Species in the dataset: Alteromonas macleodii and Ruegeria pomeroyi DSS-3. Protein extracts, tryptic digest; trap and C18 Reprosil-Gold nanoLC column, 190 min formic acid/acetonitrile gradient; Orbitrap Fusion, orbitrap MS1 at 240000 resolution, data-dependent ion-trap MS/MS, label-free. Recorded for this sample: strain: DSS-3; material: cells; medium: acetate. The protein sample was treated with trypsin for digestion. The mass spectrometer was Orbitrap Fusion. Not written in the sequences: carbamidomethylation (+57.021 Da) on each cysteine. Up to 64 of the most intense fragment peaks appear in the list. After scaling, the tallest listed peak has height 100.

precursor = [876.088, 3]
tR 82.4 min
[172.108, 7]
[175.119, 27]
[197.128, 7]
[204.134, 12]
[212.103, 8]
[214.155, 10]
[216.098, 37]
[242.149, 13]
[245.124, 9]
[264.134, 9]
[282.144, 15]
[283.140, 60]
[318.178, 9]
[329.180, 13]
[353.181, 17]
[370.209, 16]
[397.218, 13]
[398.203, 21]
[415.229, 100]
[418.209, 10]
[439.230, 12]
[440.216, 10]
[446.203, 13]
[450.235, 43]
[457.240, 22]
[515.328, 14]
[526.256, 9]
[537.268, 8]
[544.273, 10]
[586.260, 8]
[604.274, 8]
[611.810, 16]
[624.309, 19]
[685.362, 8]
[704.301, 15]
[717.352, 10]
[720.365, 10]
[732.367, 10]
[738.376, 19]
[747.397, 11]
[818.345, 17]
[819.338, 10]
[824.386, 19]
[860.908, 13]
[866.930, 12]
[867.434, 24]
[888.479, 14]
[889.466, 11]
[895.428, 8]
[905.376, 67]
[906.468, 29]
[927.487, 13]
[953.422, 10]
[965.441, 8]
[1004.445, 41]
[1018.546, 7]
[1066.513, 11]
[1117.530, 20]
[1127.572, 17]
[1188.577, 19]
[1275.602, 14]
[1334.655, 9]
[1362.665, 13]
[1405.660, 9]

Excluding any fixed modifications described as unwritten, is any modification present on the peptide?
Modifications to report: none.

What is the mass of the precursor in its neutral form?
It comes to 2625.242 Da, via (m/z − 1.00728) × 3.

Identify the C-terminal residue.
K, that is, lysine.

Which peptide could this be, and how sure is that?
QLQSPPSPAPGQYSALVSNCEPNGK [secure, 99%]

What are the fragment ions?
415.229 [y(4)], 905.376 [y(8)], 283.140 [int PGQ], 450.235 [int PPSPA], 1004.445 [y(9)], 906.468 [b(9)], 457.240 [b(4)], 398.203 [y(4)-NH3], 1117.530 [y(10)], 738.376 [b(7)], 353.181 [b(3)-NH3], 818.345 [y(7)], 370.209 [b(3)], 282.144 [int SPP], 704.301 [y(6)], 1275.602 [y(12)], 242.149 [b(2)], 860.908 [y(16)^2+], 397.218 [y(4)-H2O], 446.203 [int PGQY], 439.230 [b(4)-H2O], 204.134 [y(2)], 544.273 [y(5)], 720.365 [b(7)-H2O], 440.216 [b(4)-NH3], 214.155 [a(2)], 526.256 [y(5)-H2O], 318.178 [y(3)], 264.134 [int SPP-H2O], 537.268 [b(5)-NH3], 212.103 [int PN], 604.274 [int PGQYSA]
Likely interfering peptide: SQIAERLEAEYAGASR (2+, m/z 875.94): 175.119 [y(1)], 216.098 [b(2)], 329.180 [b(3)], 624.309 [y(6)], 685.362 [b(6)], 824.386 [y(8)], 927.487 [b(8)], 1066.513 [y(10)], 1127.572 [b(10)]